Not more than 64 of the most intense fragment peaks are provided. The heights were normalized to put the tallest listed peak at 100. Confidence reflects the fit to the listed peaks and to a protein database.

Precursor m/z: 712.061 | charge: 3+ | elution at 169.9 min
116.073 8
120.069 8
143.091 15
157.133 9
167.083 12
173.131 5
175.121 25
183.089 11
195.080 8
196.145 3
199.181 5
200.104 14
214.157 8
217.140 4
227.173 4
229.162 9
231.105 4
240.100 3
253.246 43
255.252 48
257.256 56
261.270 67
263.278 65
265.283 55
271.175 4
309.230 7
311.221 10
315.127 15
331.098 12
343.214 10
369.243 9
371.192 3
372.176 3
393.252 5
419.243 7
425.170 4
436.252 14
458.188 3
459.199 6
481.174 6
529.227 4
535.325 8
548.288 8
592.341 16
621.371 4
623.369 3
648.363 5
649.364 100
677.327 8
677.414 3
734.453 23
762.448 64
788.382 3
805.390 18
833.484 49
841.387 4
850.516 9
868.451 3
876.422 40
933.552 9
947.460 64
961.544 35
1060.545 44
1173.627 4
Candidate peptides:
* [TMTpro]-MVGGIAQIIAAQEEMLR - 0.99
Modified residues: a TMTpro tag on the N-terminus
Chemical formula: C86[13C]7H161N23[15N]2O27S2
Calculated monoisotopic mass: 2133.1611 Da
Intensity explained: 50%
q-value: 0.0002
Source protein: Talin 1 (Tln1, A0A8C2MVT2)
Residues the ladder does not order: M15-L16
Peak assignments: 175.121 is y1 | 199.181 is internal-II-CO | 200.104 is internal-AQ | 227.173 is internal-II | 271.175 is y2-NH3 | 419.243 is y3 | 436.252 is b1 | 458.188 is internal-AQEE | 535.325 is b2 | 548.288 is y4 | 592.341 is b3 | 621.371 is a4 | 649.364 is b4 | 677.327 is y5 | 734.453 is a5 | 762.448 is b5 | 805.390 is y6 | 833.484 is b6 | 876.422 is y7 | 933.552 is a7 | 947.460 is y8 | 961.544 is b7 | 1060.545 is y9 | 1173.627 is y10

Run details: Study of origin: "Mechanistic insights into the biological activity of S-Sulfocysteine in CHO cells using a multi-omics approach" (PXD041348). This one is from Cricetulus griseus. Recorded for this sample: run type: fraction series; strain: CHO-K1 GS; material: cells; extract: tryptic peptides, high pH reversed-phase fraction; fraction: fraction 4. Enzymatic digestion was performed using trypsin. These spectra were measured on timsTOF Pro.